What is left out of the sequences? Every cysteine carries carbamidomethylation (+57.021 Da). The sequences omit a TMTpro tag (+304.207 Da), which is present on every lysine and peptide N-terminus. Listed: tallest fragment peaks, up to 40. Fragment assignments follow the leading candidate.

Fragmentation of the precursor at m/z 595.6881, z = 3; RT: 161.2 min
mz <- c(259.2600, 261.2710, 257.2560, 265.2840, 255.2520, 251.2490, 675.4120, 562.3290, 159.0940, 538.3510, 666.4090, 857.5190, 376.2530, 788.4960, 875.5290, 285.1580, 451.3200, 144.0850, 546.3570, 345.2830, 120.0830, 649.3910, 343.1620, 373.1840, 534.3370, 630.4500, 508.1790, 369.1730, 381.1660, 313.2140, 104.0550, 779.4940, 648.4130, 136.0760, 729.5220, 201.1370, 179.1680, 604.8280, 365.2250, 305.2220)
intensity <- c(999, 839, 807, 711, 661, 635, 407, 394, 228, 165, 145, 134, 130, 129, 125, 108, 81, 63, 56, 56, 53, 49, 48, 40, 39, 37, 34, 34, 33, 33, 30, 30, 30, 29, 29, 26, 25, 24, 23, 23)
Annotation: 451.3200: y(1) | 538.3510: y(2) | 666.4090: y(3) | 779.4940: y(4) | 376.2530: b(1) | 562.3290: b(2) | 675.4120: b(3) | 788.4960: b(4) | 875.5290: b(5) | 857.5190: b(5)-H2O | 534.3370: a(2) | 104.0550: M immonium | 159.0940: W immonium
Call: AWLLSMIQSK - 0.99
Matched intensity: 27%
Observed mass: 1784.042 Da
Residues the ladder does not order: none

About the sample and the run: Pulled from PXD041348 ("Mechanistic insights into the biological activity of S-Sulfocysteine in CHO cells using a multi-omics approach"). Sample from Cricetulus griseus. Sample conditions: run type: fraction series; strain: CHO-K1 GS; material: cells; extract: tryptic peptides, high pH reversed-phase fraction; fraction: fraction 4. The protease used was trypsin. Spectra from timsTOF Pro.